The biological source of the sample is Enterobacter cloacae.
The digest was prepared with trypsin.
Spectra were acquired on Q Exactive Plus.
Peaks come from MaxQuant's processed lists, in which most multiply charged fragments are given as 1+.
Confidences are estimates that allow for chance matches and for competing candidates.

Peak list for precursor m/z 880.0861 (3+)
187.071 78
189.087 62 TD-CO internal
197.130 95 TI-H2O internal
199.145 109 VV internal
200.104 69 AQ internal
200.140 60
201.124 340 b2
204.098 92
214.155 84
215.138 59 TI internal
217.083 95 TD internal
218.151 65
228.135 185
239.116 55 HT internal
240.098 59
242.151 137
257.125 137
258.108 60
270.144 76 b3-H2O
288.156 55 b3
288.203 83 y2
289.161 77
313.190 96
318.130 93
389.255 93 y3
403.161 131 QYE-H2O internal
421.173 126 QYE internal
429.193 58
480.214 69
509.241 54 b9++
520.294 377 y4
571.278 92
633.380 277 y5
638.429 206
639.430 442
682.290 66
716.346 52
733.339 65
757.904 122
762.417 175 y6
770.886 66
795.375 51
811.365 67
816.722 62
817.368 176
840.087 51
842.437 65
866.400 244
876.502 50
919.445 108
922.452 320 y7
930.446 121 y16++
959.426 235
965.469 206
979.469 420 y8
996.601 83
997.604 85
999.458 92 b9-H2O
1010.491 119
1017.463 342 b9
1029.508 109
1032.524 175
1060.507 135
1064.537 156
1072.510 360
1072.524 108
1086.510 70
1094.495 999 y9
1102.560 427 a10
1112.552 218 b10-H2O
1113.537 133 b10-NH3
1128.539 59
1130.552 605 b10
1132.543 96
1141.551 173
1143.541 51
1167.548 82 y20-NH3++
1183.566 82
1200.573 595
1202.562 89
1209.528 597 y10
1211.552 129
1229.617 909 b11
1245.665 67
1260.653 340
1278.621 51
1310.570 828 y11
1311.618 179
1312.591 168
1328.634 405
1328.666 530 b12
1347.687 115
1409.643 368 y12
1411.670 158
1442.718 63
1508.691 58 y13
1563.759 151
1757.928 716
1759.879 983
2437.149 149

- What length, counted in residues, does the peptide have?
  23 residues.

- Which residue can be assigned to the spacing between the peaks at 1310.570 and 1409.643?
  The residue mass of valine (V) is 99.068, which matches the gap of 99.073.

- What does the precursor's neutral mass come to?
  The expression (m/z − 1.00728) × 3 evaluates to 2637.236 Da.

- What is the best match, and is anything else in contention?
  - SLSAQYEHTIVVTDN(+0.98)GC(+57.02)EIMTLR (prob. 99%)